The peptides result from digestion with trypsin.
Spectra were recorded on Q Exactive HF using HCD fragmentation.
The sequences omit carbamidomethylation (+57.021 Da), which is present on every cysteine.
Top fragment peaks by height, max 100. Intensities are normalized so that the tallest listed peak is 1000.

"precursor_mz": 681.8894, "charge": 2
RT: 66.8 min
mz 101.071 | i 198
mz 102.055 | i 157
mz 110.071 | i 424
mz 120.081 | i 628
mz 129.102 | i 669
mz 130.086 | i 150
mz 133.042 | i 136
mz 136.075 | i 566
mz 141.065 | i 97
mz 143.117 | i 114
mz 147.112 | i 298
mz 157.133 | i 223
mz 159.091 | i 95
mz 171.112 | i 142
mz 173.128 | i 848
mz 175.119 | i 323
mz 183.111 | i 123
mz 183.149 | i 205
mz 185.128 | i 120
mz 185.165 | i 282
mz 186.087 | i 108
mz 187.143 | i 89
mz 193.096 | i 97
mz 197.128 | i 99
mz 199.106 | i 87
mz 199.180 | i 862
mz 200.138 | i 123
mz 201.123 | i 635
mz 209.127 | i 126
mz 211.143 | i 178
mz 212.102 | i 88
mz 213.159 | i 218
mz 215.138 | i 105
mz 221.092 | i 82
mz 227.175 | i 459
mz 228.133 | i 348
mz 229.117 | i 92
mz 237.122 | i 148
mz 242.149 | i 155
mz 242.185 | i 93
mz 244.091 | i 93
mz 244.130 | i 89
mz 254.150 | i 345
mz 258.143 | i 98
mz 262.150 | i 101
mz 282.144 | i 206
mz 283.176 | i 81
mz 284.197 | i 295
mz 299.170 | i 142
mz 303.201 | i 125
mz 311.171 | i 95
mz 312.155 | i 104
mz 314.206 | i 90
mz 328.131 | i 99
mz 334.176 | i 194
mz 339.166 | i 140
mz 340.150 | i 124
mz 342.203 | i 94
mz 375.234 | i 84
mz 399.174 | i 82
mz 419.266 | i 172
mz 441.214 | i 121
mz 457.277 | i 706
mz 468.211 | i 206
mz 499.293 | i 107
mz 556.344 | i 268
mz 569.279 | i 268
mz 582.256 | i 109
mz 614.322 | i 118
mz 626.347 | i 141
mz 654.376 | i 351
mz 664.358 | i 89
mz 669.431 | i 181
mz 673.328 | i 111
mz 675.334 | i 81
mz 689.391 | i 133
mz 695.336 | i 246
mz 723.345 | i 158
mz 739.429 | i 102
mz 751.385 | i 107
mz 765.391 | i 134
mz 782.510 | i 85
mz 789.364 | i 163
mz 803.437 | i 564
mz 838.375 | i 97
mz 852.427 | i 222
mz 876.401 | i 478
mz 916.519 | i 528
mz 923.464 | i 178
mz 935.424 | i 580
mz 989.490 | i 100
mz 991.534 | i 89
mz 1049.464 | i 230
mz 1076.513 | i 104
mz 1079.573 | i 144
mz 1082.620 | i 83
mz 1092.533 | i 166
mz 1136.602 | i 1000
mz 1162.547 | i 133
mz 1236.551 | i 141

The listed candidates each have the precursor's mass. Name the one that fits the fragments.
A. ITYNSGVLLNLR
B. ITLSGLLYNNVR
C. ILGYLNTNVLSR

(C)

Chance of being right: 99%
Marked peaks:
136.075: immonium Y
175.119: y1
199.180: a2
227.175: b2
262.150: y2
284.197: b3
334.176: LGY internal
375.234: y3
457.277: y4-NH3
689.391: y6
803.437: y7
916.519: y8
1079.573: y9
1136.602: y10